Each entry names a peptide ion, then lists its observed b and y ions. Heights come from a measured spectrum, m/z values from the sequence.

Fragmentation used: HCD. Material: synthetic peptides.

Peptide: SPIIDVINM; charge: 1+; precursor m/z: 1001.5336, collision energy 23
264.1013 3 y2+
298.1761 10 b3+
377.1853 2 y3+
411.2602 13 b4+
476.2537 2 y4+
526.2871 27 b5+
591.2807 6 y5+
625.3555 100 b6+
704.3647 9 y6+
738.4396 80 b7+
852.4825 27 b8+
914.5016 1 y8+

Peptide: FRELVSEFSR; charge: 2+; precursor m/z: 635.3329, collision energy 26
175.1190 48 y1+
262.1510 7 y2+
304.1768 31 b2+
409.2194 93 y3+
433.2194 16 b3+
538.2620 5 y4+
546.3035 5 b4+
561.7988 7 y9++
625.2940 60 y5+
645.3719 35 b5+
724.3624 39 y6+
732.4039 7 b6+
837.4465 31 y7+
861.4465 100 b7+
966.4891 95 y8+
1008.5149 31 b8+
1095.5470 40 b9+

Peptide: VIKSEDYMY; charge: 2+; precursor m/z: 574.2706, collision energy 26
182.0812 100 y1+
213.1598 11 b2+
313.1216 26 y2+
336.6818 1 b6++
341.2547 1 b3+
418.2134 6 b7++
428.2867 1 b4+
476.1850 1 y3+
483.7337 2 b8++
557.3293 4 b5+
672.3563 14 b6+
807.2866 1 y6+
835.4196 89 b7+
935.3815 49 y7+
966.4601 60 b8+
1048.4656 8 y8+

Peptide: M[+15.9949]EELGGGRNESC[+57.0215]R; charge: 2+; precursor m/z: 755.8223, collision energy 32
175.1190 32 y1+
277.0853 25 b2+
406.1279 29 b3+
422.1816 55 y3+
496.7200 11 y9++
553.2620 70 y10++
617.7833 100 y11++
665.2672 14 y5+
682.3046 12 y12++
1089.4629 31 b10+

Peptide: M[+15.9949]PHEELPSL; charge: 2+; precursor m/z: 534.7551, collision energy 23
110.0706 1 imm H
132.1019 11 y1+
219.1339 2 y2+
245.0954 2 b2+
316.1867 63 y3+
320.6234 1 b5++
377.1654 3 b6++
382.1544 1 b3+
425.6918 16 b7++
429.2708 2 y4+
469.2078 12 b8++
511.1969 1 b4+
640.2396 6 b5+
753.3236 100 b6+
824.4149 1 y7+
850.3763 1 b7+
921.4677 1 y8+
937.4084 18 b8+

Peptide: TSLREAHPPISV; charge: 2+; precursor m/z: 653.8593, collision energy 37
118.0863 1 y1+
189.0870 1 b2+
205.1183 4 y2+
398.2090 29 b7++
415.2551 11 y4+
446.7354 17 b8++
458.2722 4 b4+
495.2618 5 b9++
512.3079 54 y5+
551.8038 4 b10++
587.3148 5 b5+
658.3519 12 b6+
795.4108 100 b7+
892.4636 3 b8+

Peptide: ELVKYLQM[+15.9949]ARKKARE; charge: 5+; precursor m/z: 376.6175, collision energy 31
148.0604 6 y1+
304.1616 3 y2+
335.8589 5 y8+++
375.1987 27 y3+
378.5451 14 y9+++
394.2485 12 y6++
416.2398 27 y10+++
429.7670 36 y7++
470.5942 43 y11+++
503.2847 61 y8++
503.2936 61 y4+
513.2925 38 y12+++
567.3140 100 y9++
623.8561 53 y10++
631.3886 9 y5+
705.3878 25 y11++

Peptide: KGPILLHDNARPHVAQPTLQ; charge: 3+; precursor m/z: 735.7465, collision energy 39
147.0764 100 y1+
186.1237 7 b2+
260.1605 35 y2+
283.1765 1 b3+
361.2082 1 y3+
380.2474 2 b7++
396.2605 8 b4+
458.2609 13 y4+
509.3446 14 b5+
608.3515 3 b11++
622.4286 10 b6+
656.8779 1 b12++
725.4073 43 b13++
759.4875 6 b7+
774.9415 11 b14++
810.4601 32 b15++
874.4894 33 b16++
988.5574 2 b9+

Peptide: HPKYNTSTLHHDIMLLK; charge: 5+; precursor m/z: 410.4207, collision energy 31
147.1128 88 y1+
187.1441 3 y3++
235.1190 19 b2+
260.1969 56 y2+
371.1876 2 b6++
373.2809 37 y3+
414.7036 3 b7++
439.5547 4 b11+++
477.8970 100 b12+++
503.7787 5 y8++
504.3214 13 y4+
508.2731 4 y13+++
590.2989 15 b10++
716.3419 26 b12++
1042.5316 3 b9+

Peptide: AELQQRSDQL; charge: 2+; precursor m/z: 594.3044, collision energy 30
132.1019 13 y1+
201.0870 100 b2+
260.1605 7 y2+
314.1711 18 b3+
437.7225 7 y7++
442.2296 8 b4+
464.7278 9 b8++
494.2645 9 y8++
528.7571 10 b9++
570.2882 3 b5+
618.3206 28 y5+
726.3893 13 b6+
746.3792 73 y6+
813.4213 8 b7+
874.4377 86 y7+
928.4483 44 b8+
987.5218 74 y8+
1056.5068 14 b9+
1116.5643 3 y9+

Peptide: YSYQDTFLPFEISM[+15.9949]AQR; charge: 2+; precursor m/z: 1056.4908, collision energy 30
175.1190 6 y1+
251.1026 8 b2+
303.1775 2 y2+
374.2146 3 y3+
414.1660 1 b3+
542.2245 4 b4+
608.2820 12 y5+
657.2515 4 b5+
721.3661 10 y6+
758.2991 1 b6+
850.4088 6 y7+
997.4772 2 y8+
1018.4517 2 b8+
1094.5299 100 y9+
1207.6140 19 y10+
1354.6824 8 y11+
1455.7301 5 y12+
1570.7570 4 y13+

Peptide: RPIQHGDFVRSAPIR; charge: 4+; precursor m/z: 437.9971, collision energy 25
175.1190 10 y1+
248.1555 3 b4++
254.1611 7 b2+
316.6850 22 b5++
345.1957 8 b6++
367.2452 15 b3+
385.2558 5 y3+
399.7509 2 y7++
402.7092 10 b7++
402.8879 4 b10+++
418.8949 35 y11+++
431.8985 8 b11+++
455.5776 10 b12+++
461.5811 1 y12+++
473.2851 16 y8++
476.2434 3 b8++
487.9285 4 b13+++
495.3038 37 b4+
499.2758 5 y13+++
525.6232 3 b14+++
530.7985 16 y9++
531.6267 9 y14+++
543.3250 4 y5+
559.3093 100 y10++
627.8387 45 y11++
682.8627 5 b12++
691.8680 2 y12++
748.4100 1 y13++

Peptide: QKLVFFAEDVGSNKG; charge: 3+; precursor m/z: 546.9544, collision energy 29
204.1343 10 y2+
257.1608 2 b2+
281.1532 5 y6++
318.1772 9 y3+
370.2449 4 b3+
382.2287 4 b6++
405.2092 14 y4+
417.7473 5 b7++
462.2307 100 y5+
469.3133 8 b4+
482.2686 4 b8++
539.7820 11 b9++
561.2991 33 y6+
616.3817 12 b5+
676.3260 51 y7+
763.4501 11 b6+
805.3687 30 y8+
834.4872 8 b7+
876.4058 20 y9+
963.5298 3 b8+
1023.4742 3 y10+
1078.5568 15 b9+